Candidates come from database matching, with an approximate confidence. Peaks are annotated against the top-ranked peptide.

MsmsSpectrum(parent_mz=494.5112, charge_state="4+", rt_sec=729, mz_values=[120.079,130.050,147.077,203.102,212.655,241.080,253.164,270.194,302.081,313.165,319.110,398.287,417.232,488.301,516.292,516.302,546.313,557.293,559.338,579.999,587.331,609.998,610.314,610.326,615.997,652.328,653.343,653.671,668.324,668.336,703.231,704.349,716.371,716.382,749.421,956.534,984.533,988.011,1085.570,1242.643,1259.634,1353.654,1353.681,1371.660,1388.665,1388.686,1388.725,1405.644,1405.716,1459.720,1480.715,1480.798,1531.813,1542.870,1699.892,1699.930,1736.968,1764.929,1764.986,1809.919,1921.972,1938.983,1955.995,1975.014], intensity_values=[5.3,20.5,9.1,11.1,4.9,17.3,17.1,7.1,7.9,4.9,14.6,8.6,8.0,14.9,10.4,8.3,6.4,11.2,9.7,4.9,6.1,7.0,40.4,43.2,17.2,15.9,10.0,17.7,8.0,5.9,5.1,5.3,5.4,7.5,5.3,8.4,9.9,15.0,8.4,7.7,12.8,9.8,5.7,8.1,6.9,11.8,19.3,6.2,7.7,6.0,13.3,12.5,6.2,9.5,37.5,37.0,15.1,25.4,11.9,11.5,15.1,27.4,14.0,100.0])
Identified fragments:
ion	m/z
prec	1975.014
b15^3	610.326
b14	1699.892
b15-CH4SO	1764.929
y1-NH3	130.050
b2-NH3	253.164
prec^2	988.011
a4	488.301
y10	1259.634
y11	1388.686
b4	516.292
a5	559.338
y1	147.077
y11-NH3	1371.660
b3	417.232
y10-NH3	1242.643
b2	270.194
b5	587.331
y12	1459.720
b6	716.371
Ranking:
1. IRM(+15.99)VAEWRLSRGVEEQ (prob. 0.90)
PTMs: oxidation on M3; Theoretical neutral mass: 1974.0105 Da; Precursor error: +2.6 ppm; Matched intensity: 43%; Backbone bonds with an ion: 7 of 15; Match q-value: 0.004; Source protein: E3 ubiquitin-protein ligase Itchy homolog (ITCH, Q96J02); Protein's organism: Homo sapiens; Precursor neutral mass: 1974.016 Da; Residues whose order the peaks leave open: I1-R2, W7-E14

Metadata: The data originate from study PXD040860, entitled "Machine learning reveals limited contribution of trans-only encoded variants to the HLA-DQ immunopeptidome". This sample is of Homo sapiens origin. Protease: none. What were the spectra measured on? TripleTOF 5600.